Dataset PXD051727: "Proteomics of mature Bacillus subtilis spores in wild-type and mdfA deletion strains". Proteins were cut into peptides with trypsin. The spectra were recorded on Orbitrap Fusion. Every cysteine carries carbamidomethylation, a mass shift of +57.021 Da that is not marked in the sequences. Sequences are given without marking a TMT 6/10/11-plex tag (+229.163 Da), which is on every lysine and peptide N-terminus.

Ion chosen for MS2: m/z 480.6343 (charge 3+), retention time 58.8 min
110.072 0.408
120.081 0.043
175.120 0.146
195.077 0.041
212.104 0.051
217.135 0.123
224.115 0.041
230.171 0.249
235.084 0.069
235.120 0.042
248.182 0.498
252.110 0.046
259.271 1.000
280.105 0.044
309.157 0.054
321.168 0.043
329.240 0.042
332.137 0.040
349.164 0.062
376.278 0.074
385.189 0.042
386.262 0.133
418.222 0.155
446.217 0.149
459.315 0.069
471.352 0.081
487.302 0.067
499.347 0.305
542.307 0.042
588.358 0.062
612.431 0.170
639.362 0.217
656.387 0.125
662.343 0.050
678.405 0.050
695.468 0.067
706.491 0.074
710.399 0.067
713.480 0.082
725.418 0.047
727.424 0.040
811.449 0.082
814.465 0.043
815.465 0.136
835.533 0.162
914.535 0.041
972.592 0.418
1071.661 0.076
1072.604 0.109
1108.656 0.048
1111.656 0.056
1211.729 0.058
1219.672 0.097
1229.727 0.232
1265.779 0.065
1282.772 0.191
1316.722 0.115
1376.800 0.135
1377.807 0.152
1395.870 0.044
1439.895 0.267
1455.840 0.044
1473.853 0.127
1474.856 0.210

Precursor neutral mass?
Evaluating 3 × (m/z − 1.00728) gives 1438.881 Da.

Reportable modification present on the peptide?
No modifications to list.

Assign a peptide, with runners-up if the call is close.
1. VGLLTAPLRDR	99%

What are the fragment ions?
175.12 (y1), 230.17 (whole tag), 329.24 (b1), 386.26 (b2), 471.35 (a3), 499.35 (b3), 542.31 (y4-NH3), 612.43 (b4), 639.36 (y5-NH3), 656.39 (y5), 695.47 (b5-H2O), 710.40 (y6-NH3), 713.48 (b5), 727.42 (y6), 811.45 (y7-NH3), 1111.66 (y10), 1265.78 (b10), 1439.90 (precursor)

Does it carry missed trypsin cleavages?
Yes, 1: after R9.

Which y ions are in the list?
y1, y5, y6 and y10.